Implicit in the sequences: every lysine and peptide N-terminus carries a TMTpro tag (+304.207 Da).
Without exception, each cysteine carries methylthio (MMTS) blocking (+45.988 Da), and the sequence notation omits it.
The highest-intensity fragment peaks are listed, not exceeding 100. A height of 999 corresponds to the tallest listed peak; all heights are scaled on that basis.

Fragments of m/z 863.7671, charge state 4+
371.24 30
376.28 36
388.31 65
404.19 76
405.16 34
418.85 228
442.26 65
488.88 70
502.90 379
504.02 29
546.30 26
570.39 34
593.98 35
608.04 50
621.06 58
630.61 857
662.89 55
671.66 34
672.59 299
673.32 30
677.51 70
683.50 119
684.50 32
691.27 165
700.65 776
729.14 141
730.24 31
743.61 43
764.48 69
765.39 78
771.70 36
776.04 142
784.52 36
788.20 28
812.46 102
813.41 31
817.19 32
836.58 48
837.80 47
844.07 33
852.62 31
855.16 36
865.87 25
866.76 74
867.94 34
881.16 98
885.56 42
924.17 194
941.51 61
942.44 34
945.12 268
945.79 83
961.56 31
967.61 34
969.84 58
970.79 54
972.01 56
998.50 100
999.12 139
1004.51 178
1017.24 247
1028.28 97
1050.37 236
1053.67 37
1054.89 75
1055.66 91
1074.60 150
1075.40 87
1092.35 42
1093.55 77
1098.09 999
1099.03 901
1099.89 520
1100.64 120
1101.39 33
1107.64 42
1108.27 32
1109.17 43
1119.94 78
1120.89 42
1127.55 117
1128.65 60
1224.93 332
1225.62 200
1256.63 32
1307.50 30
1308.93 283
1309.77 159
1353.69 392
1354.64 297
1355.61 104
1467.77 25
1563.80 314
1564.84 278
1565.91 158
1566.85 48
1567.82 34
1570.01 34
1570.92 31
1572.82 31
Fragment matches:
y3+ +PVR: 371.24
y4+ +A: 442.26
y5+ +Q: 570.39
y6+ +L: 683.50
y7+ +E: 812.46
y8+ +E: 941.51
y9+ +W: 1127.55
y10+ +E: 1256.63
y11+ +P: 1353.69
y11++: 677.51
y13+ +PL: 1563.80
y18++: 1224.93
y20++ +PA: 1308.93
y21+++ +K: 1017.24
b1+ +V: 404.19
b2+ +K: 836.58
b2++: 418.85
b4++ +PA: 502.90
b7++ +PLE: 672.59
b8++ +I: 729.14
b9++ +K: 945.12
b11++ +PL: 1050.37
b11+++: 700.65
b13+++ +PE: 776.04
b15+++ +WE: 881.16
b16+++ +E: 924.17
b19+++ +LQA: 1028.28
a1+: 376.28
b4+ or b18+++: 1004.51
y6+ iso1: 684.50
y7+ iso1: 813.41
y8+ iso1: 942.44
y9+ iso1: 1128.65
y11+ iso1: 1354.64
y13+ iso1: 1564.84
Potential peptides:
- VKPAPLEIKPLPEWEELQAPVR - 99%
Molecular formula: C143[13C]21H266N32[15N]6O41 | Monoisotopic mass: 3451.0424 Da | Precursor mass error: -0.9 ppm | Intensity explained: 47% | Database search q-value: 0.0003 | Source protein: GRB2-associated-binding protein 1 (GAB1, Q13480) | Protein's organism: Homo sapiens | Neutral mass: 3451.039 Da | Order not shown by the fragments: P3-A4, P5-E7, P10-L11, P20-R22

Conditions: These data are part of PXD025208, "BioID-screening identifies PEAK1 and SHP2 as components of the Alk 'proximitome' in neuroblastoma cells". The sample was obtained from Homo sapiens. Streptavidin pull-down of biotinylated proteins, on-bead LysC/trypsin digestion, TMTpro 16-plex labelling, high-pH reversed-phase fractionation into 5 fractions; nanoLC C18 on Orbitrap Fusion Lumos, SPS-MS3 reporter quantitation. Conditions of this sample: strain: neuroblastoma cell line expressing inducible ALK-BirA*; material: cells; extract: streptavidin pull-down of biotinylated proteins. Protein cleavage by trypsin. Acquisition: CID on Orbitrap Fusion Lumos. Fragment tolerance: 0.5 m/z.